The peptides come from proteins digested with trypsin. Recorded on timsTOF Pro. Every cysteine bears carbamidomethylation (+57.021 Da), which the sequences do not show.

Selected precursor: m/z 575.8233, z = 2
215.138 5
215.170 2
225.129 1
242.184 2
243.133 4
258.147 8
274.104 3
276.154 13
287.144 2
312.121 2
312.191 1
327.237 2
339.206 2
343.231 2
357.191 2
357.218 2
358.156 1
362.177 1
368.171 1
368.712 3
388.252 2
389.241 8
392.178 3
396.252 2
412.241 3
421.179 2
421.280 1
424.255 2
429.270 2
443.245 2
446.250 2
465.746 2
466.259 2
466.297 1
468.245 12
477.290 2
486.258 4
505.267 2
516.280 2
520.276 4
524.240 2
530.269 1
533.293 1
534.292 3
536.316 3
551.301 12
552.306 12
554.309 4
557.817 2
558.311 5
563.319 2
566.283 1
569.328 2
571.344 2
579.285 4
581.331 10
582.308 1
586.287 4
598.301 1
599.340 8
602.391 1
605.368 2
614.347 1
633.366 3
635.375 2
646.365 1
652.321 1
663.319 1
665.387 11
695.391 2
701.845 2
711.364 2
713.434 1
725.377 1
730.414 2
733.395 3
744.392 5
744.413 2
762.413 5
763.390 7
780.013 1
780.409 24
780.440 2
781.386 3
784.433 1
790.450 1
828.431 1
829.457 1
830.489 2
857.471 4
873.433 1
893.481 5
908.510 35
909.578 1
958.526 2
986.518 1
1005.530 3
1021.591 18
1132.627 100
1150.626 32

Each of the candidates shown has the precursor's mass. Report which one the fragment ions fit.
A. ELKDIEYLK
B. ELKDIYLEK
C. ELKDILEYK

Answer: B (ELKDIYLEK). The number of matched b and y ions is 8 for A, 11 for B and 8 for C.

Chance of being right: 0.99
Matched peaks: 276.154 (y2+ +EK); 389.241 (y3+ +L); 552.306 (y4+ +Y); 665.387 (y5+ +I); 780.409 (y6+ +D); 908.510 (y7+ +K); 1021.591 (y8+ +L); 243.133 (b2+ +EL); 486.258 (b4+ +KD); 599.340 (b5+ +I); 762.413 (b6+ +Y); 258.147 (y2-H2O+); 534.292 (y4-H2O+); 763.390 (y6-NH3+); 446.250 (y7-NH3++); 468.245 (b4-H2O+); 581.331 (b5-H2O+); 582.308 (b5-NH3+); 744.392 (b6-H2O+); 857.471 (b7-H2O+); 986.518 (b8-H2O+); 215.138 (a2+); 343.231 (a3+); 571.344 (a5+); 242.184 (int. LK); 392.178 (int. DIY); 505.267 (int. DIYL); 520.276 (int. KDIY)